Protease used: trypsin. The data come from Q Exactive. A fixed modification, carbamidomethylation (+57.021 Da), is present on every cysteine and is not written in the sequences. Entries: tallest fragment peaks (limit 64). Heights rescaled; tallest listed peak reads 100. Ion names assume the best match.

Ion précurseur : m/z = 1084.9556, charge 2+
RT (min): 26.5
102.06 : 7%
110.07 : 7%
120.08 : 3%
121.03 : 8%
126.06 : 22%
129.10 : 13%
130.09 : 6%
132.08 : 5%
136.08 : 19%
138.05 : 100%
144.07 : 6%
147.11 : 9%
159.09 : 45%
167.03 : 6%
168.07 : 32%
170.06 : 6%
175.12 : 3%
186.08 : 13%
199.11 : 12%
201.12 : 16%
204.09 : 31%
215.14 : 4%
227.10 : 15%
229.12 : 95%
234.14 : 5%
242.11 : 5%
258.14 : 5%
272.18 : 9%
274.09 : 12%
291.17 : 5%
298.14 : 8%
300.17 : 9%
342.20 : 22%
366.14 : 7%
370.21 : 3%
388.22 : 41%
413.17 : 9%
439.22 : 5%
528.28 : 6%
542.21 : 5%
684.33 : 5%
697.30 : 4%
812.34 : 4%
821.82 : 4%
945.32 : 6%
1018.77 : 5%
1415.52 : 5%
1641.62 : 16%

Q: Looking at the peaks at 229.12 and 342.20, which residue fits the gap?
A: Measured gap 113.08 versus residue mass 113.08: a match to leucine or isoleucine (L/I).

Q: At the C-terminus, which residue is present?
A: Lysine, K.

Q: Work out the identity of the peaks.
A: 147.11 is y1; 439.22 is y3; 697.30 is y5; 812.34 is y6; 1415.52 is y11; 1641.62 is y13; 229.12 is b2; 342.20 is b3; 528.28 is b4; 129.10 is y1-18; 130.09 is y1-17; 258.14 is y2-18; 201.12 is a2; 298.14 is internal PEA; 413.17 is internal PEAD; 542.21 is internal PEADE; 102.06 is immonium E; 136.08 is immonium Y; 159.09 is immonium W

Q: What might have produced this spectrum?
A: VELWPEADECQDEEYEK (prob. 99%)

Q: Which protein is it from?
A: Complement C3 (C3, A0A9L0RG95), residues 1701 to 1717.

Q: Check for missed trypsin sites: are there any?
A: Zero.